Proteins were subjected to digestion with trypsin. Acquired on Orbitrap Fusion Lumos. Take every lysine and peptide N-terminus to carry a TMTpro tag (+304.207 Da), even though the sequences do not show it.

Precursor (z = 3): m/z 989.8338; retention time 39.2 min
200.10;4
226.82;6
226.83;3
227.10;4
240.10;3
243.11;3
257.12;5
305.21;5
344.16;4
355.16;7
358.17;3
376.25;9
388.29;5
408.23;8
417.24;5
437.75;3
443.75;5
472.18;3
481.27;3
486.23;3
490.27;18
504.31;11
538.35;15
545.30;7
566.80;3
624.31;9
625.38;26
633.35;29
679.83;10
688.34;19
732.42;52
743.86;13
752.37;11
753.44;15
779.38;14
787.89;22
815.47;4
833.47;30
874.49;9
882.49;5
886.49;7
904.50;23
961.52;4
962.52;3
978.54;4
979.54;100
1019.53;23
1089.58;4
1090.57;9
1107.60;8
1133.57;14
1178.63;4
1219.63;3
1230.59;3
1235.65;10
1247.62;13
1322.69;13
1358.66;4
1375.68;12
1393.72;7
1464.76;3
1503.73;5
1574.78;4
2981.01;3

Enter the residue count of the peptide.
Length: 23 residues.

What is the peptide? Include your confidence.
AQEVTADNNQQAASGAQPEQSKS
Conf.: almost certain, 99%

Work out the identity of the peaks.
538.35 y_2 +KS, 625.38 y_3 +S, 753.44 y_4 +Q, 882.49 y_5 +E, 979.54 y_6 +P, 490.27 y_6^2+, 1107.60 y_7 +Q, 1178.63 y_8 +A, 1235.65 y_9 +G, 1322.69 y_10 +S, 1393.72 y_11 +A, 1464.76 y_12 +A, 376.25 b_1 +A, 504.31 b_2 +Q, 633.35 b_3 +E, 732.42 b_4 +V, 833.47 b_5 +T, 904.50 b_6 +A, 1019.53 b_7 +D, 1133.57 b_8 +N, 1247.62 b_9 +N, 1375.68 b_10 +Q, 1503.73 b_11 +Q, 1574.78 b_12 +A, 961.52 y_6-18, 962.52 y_6-17, 481.27 y_6-18^2+, 1089.58 y_7-18, 1090.57 y_7-17, 545.30 y_7-18^2+, 886.49 b_6-18, 1230.59 b_9-17, 1219.63 a_9, 200.10 int. QA, 227.10 int. PE, 243.11 int. NQ, 257.12 int. QQ, 344.16 int. SGAQ, 355.16 int. QPE, 358.17 int. QAAS, 472.18 int. DNNQ, 874.49 int. PEQSK, 305.21 cleaved tag

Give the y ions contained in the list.
y2, y3, y4, y5, y6, y7, y8, y9, y10, y11 and y12.

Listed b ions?
b1, b2, b3, b4, b5, b6, b7, b8, b9, b10, b11 and b12.